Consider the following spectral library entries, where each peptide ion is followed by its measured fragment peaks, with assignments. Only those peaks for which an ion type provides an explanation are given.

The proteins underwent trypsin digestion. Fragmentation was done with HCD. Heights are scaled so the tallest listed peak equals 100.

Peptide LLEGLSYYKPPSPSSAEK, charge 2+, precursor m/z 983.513
129.102	9 = y1-18;
136.075	2 = immonium Y;
147.113	4 = y1;
199.180	10 = a2;
227.175	10 = b2;
282.146	3 = internal PPS;
292.166	4 = internal YK;
300.155	10 = internal LEG;
347.192	3 = y3;
413.239	17 = b4;
498.328	5 = a5;
526.326	3 = b5;
618.308	9 = y6;
802.396	5 = y8;
870.430	4 = y16^2;
881.436	4 = y9-18;
899.447	100 = y9;
1027.538	15 = y10;
1190.598	16 = y11;
1353.671	12 = y12;
1440.702	19 = y13
Posterior probability: 99%

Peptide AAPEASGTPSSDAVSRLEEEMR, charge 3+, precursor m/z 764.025
175.119	16 = y1;
199.108	41 = internal TP;
227.102	55 = internal PE;
240.134	4 = b3;
298.140	39 = internal APE;
306.159	16 = y2;
385.171	11 = internal PEAS;
435.201	4 = y3;
543.241	6 = internal PEASGT;
610.308	25 = y10^2;
716.665	25 = y20^3;
754.848	4 = y13^2;
794.374	5 = y14-18^2;
803.378	95 = y14^2;
853.902	5 = y15^2;
882.415	46 = y16^2;
916.921	4 = y17-18^2;
917.428	6 = y17-18^2+i;
925.929	75 = y17^2;
952.438	18 = y18-18^2;
961.448	100 = y18^2;
1016.967	6 = y19-18^2;
1025.971	32 = y19^2;
1074.497	10 = y20^2
Posterior probability: 99%

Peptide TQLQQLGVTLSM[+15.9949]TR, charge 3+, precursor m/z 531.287
101.072	14 = immonium Q;
158.092	8 = y1-17;
175.119	57 = y1;
230.114	50 = b2;
276.167	8 = y2;
343.197	20 = b3;
370.209	28 = internal QLQ;
446.236	62 = y4-64;
471.256	21 = b4;
510.234	100 = y4;
559.321	40 = y5-64;
582.287	7 = b5-17;
599.315	43 = b5;
623.319	55 = y5;
660.368	94 = y6-64;
724.365	82 = y6;
751.407	8 = b7-18;
752.393	6 = b7-17;
759.437	15 = y7-64;
769.419	21 = b7;
816.459	36 = y8-64;
823.431	15 = y7;
862.444	6 = y8-18;
880.459	34 = y8
Posterior probability: 99%

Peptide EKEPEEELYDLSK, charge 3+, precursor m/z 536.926
102.055	40 = a1;
129.102	89 = y1-18;
130.086	13 = y1-17;
136.076	100 = immonium Y;
147.113	25 = y1;
234.145	60 = y2;
240.134	26 = b2-18;
347.229	41 = y3;
356.145	12 = internal EPE;
369.177	39 = b3-18;
387.188	11 = b3;
392.181	25 = internal LYD;
462.255	57 = y4;
466.230	18 = b4-18;
485.188	18 = internal EPEE;
595.273	16 = b5-18;
625.320	81 = y5;
724.314	18 = b6-18;
738.405	38 = y6;
853.356	20 = b7-18;
867.443	16 = y7
Posterior probability: 99%

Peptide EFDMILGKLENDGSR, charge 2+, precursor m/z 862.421
120.081	38 = immonium F;
175.119	16 = y1;
319.173	58 = y3;
374.135	30 = b3-18;
392.145	77 = b3;
523.187	18 = b4;
548.241	13 = y5;
636.269	14 = b5;
724.371	14 = y13^2;
790.370	56 = y7;
853.416	13 = parent-18^2;
918.461	18 = y8;
975.487	97 = y9;
1088.569	100 = y10;
1201.655	17 = y11
Posterior probability: 99%